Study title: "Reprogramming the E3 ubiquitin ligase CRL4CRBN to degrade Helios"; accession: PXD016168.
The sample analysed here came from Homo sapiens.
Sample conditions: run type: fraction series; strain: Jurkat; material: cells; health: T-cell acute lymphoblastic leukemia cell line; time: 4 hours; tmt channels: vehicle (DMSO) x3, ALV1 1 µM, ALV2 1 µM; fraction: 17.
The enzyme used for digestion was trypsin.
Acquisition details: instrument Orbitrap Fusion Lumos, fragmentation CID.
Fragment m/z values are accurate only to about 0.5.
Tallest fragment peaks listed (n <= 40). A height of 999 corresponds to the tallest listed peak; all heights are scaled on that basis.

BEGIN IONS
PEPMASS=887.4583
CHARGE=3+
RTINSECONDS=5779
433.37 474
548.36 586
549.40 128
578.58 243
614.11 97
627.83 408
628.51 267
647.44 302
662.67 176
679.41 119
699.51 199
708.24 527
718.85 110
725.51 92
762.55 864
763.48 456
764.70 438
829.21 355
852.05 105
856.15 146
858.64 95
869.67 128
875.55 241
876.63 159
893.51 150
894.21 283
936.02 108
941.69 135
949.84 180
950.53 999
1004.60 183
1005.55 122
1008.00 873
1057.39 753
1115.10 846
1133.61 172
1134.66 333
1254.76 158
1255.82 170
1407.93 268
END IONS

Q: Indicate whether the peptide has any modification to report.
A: Yes, the peptide bears a TMT 6/10/11-plex tag on the N-terminus, carbamidomethylation on C12 and a TMT 6/10/11-plex tag on K21.

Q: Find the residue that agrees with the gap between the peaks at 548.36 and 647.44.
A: Subtraction gives 99.08, which matches the residue mass of valine (V) (99.07).

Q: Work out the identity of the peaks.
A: 433.37 is y2 +GK[TMT6plex], 548.36 is y3 +D, 647.44 is y4 +V, 762.55 is y5 +D, 875.55 is y6 +I, 1004.60 is y7 +E, 1133.61 is y8 +E, 725.51 is b5, 578.58 is b10++, 1254.76 is b11 +V, 627.83 is b11++, 708.24 is b12++ +C[Carbamidomethyl], 829.21 is b14++ +IE, 893.51 is b15++ +E, 949.84 is b16++ +I, 1057.39 is b18++ +DV, 763.48 is y5 M+1, 876.63 is y6 M+1, 1005.55 is y7 M+1

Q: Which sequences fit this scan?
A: [TMT6plex]-ISHSASATGNVC[Carbamidomethyl]IEEIDVDGK[TMT6plex], 0.99